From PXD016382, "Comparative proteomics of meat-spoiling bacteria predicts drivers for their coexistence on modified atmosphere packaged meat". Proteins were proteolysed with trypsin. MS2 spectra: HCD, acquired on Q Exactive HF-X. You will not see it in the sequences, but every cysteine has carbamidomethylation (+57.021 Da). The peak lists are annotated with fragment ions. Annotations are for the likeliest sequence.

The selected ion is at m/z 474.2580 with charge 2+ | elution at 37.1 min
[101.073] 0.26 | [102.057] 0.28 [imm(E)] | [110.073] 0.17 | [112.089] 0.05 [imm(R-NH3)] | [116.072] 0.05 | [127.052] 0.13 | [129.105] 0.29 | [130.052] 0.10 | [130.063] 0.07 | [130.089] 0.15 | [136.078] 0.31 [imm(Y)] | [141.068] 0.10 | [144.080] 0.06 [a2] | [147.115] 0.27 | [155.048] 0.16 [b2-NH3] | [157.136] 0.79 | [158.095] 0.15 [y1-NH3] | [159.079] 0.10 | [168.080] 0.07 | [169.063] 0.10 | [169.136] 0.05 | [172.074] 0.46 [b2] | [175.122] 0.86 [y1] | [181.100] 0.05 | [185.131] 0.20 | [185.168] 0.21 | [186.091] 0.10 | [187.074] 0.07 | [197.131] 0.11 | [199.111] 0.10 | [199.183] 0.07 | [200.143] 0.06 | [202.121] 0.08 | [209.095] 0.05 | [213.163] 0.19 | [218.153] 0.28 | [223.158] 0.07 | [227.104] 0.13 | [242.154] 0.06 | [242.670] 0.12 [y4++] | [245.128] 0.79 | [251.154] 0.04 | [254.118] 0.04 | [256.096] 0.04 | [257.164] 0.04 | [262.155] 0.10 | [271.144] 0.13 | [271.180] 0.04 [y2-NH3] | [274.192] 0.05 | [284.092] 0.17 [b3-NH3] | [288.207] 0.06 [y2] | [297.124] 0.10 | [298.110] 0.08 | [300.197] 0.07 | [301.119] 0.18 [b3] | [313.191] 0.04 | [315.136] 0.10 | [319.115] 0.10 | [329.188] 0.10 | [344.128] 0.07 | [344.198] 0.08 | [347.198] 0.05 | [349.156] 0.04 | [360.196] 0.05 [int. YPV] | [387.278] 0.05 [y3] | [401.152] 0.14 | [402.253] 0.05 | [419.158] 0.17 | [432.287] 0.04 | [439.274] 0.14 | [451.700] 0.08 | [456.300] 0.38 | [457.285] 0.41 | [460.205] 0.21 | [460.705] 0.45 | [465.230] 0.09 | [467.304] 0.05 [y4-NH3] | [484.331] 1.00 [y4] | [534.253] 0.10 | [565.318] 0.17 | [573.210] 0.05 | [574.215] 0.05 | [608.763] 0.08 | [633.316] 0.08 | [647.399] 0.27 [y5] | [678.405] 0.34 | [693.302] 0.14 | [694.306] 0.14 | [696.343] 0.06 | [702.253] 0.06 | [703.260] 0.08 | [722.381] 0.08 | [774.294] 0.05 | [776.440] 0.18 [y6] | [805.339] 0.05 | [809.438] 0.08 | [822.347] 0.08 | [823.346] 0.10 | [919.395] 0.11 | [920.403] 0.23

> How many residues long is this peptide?
8 residues long.

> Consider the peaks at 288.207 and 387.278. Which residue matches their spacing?
Peak-to-peak difference 99.071; matches valine (V), residue mass 99.068.

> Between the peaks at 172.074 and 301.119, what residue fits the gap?
The gap comes to 129.045. The residue that fits is glutamate (E), residue mass 129.043.

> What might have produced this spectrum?
GNEYPVIR
Assignment confidence: 99%

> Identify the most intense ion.
The signal at m/z 484.331 corresponds to y4, namely the last 4 residues (PVIR), charge 1+.